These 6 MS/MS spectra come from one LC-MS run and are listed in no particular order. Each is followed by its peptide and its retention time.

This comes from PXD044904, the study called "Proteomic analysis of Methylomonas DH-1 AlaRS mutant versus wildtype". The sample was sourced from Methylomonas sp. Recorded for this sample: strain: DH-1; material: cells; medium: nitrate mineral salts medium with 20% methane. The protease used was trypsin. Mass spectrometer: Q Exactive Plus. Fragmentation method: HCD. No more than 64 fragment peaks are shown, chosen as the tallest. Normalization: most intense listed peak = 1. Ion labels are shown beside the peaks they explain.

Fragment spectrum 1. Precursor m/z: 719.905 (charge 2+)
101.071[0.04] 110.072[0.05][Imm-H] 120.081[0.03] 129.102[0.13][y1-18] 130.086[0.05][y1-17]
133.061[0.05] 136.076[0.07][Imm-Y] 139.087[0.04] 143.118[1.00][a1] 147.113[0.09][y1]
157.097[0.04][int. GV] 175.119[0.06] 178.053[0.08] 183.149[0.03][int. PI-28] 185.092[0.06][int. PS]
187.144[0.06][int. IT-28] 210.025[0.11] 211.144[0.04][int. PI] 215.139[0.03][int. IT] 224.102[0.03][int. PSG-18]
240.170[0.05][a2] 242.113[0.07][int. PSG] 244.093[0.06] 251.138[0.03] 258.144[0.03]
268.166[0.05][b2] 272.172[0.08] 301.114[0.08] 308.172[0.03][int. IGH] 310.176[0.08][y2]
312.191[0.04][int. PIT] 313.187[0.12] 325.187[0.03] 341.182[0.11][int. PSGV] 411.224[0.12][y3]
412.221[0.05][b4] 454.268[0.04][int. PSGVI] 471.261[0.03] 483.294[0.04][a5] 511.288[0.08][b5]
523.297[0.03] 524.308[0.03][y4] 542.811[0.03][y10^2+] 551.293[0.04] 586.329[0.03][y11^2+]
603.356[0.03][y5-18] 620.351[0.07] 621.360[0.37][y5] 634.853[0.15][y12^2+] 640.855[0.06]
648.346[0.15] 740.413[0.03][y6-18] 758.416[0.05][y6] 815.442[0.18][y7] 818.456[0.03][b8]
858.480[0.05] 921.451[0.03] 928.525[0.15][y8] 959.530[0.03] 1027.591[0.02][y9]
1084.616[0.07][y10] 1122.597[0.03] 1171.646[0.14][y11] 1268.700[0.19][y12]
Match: [Carbamidomethyl]-LPSGVIGHPITYK
Match confidence: 90%
Recorded at 22.7 min

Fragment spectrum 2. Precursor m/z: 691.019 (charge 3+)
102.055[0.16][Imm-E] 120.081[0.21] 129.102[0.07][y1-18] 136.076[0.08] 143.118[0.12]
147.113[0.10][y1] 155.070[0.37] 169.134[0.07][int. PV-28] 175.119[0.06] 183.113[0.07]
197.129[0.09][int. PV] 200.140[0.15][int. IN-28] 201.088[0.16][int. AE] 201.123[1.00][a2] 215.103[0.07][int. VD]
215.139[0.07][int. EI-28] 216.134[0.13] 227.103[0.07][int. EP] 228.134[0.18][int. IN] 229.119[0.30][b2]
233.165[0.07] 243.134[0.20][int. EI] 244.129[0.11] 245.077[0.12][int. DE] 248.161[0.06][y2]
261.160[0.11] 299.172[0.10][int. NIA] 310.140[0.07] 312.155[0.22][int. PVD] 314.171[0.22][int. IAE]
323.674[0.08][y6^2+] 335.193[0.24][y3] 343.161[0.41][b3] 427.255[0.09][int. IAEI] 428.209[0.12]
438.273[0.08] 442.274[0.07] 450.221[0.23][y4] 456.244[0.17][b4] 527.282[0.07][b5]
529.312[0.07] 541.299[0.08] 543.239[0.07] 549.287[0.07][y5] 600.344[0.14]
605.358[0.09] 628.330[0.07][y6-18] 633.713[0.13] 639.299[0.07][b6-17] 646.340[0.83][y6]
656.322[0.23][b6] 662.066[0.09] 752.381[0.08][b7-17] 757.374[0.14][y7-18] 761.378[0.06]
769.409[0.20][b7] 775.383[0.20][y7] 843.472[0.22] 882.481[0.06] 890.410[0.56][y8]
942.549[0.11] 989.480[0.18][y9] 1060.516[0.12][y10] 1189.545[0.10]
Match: DINIAEIIEAVDEPVDSTK
Match confidence: 99%
Recorded at 58.7 min

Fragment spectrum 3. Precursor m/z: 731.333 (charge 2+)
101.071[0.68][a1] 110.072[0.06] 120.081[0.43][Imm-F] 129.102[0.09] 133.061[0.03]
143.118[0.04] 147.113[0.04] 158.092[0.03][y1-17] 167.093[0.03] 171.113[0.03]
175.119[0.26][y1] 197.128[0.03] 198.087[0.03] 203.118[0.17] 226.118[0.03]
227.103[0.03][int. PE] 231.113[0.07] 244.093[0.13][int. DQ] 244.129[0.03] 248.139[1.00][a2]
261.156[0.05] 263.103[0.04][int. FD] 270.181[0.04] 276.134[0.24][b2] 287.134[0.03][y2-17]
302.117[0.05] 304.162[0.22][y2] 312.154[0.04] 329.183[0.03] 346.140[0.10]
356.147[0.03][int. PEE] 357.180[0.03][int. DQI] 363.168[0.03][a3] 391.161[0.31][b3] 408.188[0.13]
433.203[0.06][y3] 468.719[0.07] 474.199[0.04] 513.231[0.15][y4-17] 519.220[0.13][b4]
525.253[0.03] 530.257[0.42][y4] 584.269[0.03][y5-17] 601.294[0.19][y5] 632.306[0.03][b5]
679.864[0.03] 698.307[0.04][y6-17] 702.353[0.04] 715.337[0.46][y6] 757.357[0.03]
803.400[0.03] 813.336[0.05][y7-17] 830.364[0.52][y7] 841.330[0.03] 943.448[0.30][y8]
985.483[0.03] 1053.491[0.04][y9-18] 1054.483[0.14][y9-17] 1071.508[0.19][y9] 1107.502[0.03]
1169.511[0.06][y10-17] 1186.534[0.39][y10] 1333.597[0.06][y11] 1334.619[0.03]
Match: [Carbamidomethyl]-AFDQIDNAPEER
Match confidence: 90%
Recorded at 20.4 min

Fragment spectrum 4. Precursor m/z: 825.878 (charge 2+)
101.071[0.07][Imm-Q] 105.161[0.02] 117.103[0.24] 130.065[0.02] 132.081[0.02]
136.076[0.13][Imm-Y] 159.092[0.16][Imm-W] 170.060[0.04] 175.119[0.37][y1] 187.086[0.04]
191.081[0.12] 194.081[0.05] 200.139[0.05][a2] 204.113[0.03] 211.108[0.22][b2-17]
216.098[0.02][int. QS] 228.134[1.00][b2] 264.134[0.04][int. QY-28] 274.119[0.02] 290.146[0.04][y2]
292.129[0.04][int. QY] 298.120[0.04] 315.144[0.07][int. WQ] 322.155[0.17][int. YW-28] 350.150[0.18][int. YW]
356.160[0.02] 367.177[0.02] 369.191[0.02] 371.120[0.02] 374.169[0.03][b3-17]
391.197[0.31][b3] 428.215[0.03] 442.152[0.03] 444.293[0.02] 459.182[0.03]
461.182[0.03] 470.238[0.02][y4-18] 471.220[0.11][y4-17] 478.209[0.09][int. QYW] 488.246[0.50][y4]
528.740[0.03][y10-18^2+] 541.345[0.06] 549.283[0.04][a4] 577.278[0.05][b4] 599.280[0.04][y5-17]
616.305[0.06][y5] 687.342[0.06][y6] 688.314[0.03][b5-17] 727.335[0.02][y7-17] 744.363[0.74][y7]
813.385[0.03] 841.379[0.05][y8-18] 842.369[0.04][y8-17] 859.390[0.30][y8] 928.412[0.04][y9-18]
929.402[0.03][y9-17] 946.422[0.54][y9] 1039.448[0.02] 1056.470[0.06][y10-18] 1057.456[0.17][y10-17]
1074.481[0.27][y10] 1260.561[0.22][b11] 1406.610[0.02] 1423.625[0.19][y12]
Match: VQYWQSN[Deamidated]GAQPTDR
Match confidence: 99%
Recorded at 20.9 min

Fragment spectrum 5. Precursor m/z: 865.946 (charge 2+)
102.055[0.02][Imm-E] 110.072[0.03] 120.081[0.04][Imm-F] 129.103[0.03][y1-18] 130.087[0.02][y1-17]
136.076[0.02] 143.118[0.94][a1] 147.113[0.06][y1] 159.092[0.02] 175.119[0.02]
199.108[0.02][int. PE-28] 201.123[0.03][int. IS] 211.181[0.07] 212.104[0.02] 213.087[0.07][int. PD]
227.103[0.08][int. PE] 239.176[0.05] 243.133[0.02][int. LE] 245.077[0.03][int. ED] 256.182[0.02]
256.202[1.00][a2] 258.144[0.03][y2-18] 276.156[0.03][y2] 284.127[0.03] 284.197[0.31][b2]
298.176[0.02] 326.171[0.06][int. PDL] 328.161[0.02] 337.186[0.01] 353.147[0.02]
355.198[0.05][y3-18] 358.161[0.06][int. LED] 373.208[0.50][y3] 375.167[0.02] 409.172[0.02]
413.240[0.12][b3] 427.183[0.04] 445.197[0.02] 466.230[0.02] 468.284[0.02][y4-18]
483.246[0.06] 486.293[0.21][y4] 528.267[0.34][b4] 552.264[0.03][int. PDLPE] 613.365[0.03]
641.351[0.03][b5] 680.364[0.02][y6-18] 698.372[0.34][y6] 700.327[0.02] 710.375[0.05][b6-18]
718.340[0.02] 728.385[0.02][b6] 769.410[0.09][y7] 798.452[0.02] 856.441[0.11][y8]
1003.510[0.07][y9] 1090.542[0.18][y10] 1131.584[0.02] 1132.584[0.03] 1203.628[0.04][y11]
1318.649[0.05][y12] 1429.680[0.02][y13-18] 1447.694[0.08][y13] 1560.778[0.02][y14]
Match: [Carbamidomethyl]-LLEDISFSAPDLPEK
Match confidence: 85%
Recorded at 41.8 min

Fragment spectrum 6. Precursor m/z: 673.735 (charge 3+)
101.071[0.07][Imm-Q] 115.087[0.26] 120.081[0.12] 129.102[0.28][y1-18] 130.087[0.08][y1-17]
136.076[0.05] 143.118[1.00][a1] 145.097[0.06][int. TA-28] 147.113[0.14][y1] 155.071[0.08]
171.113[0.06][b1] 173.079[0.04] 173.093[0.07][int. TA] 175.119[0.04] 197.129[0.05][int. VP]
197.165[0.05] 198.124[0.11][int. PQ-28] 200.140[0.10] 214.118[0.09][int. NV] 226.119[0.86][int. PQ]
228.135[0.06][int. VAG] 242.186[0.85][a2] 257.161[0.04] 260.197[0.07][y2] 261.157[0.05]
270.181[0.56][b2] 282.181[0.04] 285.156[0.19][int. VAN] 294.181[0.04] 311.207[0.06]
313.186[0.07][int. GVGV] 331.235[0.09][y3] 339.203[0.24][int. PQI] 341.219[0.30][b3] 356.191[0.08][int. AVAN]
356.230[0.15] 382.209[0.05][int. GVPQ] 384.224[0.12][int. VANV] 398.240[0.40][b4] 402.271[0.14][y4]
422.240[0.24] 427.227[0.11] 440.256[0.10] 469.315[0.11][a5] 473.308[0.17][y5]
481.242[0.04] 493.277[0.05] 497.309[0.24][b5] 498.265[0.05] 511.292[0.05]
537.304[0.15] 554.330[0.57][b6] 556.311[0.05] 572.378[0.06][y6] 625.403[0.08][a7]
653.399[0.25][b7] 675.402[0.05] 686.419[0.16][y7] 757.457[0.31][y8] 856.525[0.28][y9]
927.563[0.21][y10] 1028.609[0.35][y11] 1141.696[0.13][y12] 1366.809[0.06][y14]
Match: [Carbamidomethyl]-IVAGVGVPQITAVANVAAALK
Match confidence: 90%
Recorded at 50.6 min